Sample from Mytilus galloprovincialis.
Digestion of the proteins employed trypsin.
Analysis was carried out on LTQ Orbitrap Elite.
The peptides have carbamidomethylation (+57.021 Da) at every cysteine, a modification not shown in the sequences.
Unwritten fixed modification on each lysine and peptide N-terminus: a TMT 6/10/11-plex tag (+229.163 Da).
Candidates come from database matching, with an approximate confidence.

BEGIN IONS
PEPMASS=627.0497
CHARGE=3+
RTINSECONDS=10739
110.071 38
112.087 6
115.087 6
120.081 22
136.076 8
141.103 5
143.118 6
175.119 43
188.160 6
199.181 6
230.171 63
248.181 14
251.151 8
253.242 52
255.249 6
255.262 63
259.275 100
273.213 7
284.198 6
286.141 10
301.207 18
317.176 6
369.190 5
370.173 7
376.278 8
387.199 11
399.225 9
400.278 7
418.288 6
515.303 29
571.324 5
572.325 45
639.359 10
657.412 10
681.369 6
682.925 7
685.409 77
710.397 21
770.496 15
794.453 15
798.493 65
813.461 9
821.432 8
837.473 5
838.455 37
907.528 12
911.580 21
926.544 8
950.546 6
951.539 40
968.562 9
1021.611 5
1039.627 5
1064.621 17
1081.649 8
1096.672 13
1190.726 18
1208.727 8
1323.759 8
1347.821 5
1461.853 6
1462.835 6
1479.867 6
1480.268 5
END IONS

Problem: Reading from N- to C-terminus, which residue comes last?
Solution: That is arginine (R).

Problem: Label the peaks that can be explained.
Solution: 175.119 y1; 387.199 y3; 968.562 y8; 1081.649 y9; 682.925 y12^2; 1479.867 y13; 301.207 b1; 400.278 b2; 515.303 b3; 572.325 b4; 685.409 b5; 798.493 b6; 911.580 b7; 369.190 y3-18; 370.173 y3-17; 639.359 y5-17; 710.397 y6-17; 837.473 y7-18; 838.455 y7-17; 950.546 y8-18; 951.539 y8-17; 1064.621 y9-17; 1347.821 y12-17; 1461.853 y13-18; 1462.835 y13-17; 273.213 a1; 657.412 a5; 770.496 a6; 284.198 GLL internal; 286.141 N(deam)GL internal; 399.225 N(deam)GLL internal; 112.087 imm R-17; 230.171 tag ion

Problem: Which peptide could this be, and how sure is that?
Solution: AVN(deam)GLLIIQALRPDR
Confidence: 99%

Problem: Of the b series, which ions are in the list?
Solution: b1, b2, b3, b4, b5, b6 and b7.

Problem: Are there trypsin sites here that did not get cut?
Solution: No missed sites.

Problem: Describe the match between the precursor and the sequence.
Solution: The theoretical m/z is 627.0491, which gives an error of +1.0 ppm.